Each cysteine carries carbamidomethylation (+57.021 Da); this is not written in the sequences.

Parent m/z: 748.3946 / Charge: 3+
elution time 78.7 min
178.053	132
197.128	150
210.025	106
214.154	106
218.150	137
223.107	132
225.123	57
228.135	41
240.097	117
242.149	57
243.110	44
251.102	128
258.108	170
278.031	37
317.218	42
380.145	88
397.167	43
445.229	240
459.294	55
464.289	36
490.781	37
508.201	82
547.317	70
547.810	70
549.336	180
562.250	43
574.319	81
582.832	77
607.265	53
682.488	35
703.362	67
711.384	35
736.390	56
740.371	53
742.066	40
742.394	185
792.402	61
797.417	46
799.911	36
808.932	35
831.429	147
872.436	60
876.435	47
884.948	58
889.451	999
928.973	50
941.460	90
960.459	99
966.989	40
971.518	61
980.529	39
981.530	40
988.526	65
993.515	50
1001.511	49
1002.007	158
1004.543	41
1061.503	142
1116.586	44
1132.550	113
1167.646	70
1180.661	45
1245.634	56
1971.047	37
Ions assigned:
- 218.15: y2
- 317.22: y3
- 459.29: y5
- 574.32: y6
- 703.36: y7
- 831.43: y8
- 960.46: y9
- 1061.50: y10
- 1132.55: y11
- 1245.63: y12
- 1001.51: y18(2+)
- 242.15: b2
- 799.91: y15-NH3(2+)
- 225.12: b2-NH3
- 980.53: b8-H2O
- 981.53: b8-NH3
- 490.78: b8-H2O(2+)
- 547.32: b9-H2O(2+)
- 547.81: b9-NH3(2+)
- 582.83: b10-H2O(2+)
- 214.15: a2
- 742.39: precursor-H2O(3+)
- 258.11: internal DAA
Peptide call: QLEEKEKLLATEQEDAAVAK (99%)
PTMs: none
Elemental formula: C96H163N25O36
Calculated mass: 2242.1693 Da
Precursor mass error: -3.2 ppm
Matched intensity: 33%

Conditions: The study covers Homo sapiens and Mus musculus. Proteolysis: trypsin. Instrument: Q Exactive.